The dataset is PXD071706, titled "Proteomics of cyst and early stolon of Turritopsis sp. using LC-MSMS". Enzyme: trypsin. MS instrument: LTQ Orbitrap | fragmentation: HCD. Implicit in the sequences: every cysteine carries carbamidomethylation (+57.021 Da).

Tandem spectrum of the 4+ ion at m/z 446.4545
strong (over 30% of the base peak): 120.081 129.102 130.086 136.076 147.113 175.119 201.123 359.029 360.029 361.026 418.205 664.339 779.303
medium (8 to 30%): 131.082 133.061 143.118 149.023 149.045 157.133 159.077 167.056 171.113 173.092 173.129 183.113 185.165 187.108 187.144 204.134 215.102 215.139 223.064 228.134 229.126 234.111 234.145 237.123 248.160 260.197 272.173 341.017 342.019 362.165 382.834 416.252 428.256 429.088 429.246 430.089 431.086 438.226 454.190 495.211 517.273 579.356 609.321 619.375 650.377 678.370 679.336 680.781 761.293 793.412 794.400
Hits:
1. HYGHIDCPGHADYIK: very likely, 90%
Theoretical neutral mass: 1781.7944 Da
Share of listed intensity explained: 21%
Backbone bonds with an ion: 6 of 14
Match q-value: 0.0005
Residues the ladder does not order: H1-H4, I5-D6, C7-H10, A11-D12
Peak annotations: 129.10 y1-H2O | 147.11 y1 | 136.08 imm(Y) | 130.09 y1-NH3 | 454.19 b12^3 | 495.21 b4 | 260.20 y2 | 609.32 y5 | 680.78 b12^2 | 362.17 b6^2